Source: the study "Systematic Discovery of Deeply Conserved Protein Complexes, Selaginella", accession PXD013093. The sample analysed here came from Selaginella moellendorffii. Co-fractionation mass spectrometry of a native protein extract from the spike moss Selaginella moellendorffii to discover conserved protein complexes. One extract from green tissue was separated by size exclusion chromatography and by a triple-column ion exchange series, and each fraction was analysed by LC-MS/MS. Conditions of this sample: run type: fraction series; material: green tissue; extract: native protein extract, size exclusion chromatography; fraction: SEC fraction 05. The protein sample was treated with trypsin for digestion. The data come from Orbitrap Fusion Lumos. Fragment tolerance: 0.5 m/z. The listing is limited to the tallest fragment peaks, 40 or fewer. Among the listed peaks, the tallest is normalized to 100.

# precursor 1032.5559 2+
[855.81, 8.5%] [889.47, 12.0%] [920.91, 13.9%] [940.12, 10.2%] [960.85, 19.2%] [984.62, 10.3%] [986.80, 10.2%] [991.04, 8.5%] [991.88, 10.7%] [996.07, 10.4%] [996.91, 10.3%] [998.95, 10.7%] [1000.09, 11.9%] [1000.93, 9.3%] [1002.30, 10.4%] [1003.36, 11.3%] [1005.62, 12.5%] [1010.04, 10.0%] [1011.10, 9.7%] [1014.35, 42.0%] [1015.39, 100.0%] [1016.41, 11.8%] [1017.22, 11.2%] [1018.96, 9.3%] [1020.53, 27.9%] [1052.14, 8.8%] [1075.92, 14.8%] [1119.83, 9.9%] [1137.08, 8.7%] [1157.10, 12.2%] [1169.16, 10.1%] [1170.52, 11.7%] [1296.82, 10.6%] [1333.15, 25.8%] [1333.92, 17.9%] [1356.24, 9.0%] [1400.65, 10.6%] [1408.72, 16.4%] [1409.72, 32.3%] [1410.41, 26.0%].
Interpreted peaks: 1409.72 is b12
Hits:
* YSWTQTLSELTVQIPVAK [low]
Measured neutral mass: 2063.097 Da